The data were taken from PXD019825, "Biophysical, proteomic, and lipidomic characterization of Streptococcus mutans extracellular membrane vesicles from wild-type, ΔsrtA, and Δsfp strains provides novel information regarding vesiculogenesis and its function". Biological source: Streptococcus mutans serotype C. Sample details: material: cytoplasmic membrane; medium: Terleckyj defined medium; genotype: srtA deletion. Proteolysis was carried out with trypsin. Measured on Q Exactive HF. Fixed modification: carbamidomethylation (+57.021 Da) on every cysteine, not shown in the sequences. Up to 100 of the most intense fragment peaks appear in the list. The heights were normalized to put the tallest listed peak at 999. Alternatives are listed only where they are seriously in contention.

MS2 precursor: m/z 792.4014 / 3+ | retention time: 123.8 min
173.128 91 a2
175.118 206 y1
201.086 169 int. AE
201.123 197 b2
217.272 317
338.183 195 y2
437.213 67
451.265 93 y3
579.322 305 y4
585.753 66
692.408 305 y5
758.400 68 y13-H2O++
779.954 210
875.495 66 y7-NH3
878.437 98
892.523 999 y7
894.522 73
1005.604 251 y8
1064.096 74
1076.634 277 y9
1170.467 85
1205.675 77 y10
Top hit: ISYDFSEEQAEAIVTLQLYR - fairly high
Calculated mass: 2374.1693 Da | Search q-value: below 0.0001 | Source protein: DNA topoisomerase 4 subunit A (parC, A0AAX1K3Q6) | Organism: Streptococcus mutans | Residues the ladder does not order: I1-S2, Y3-A10, V14-T15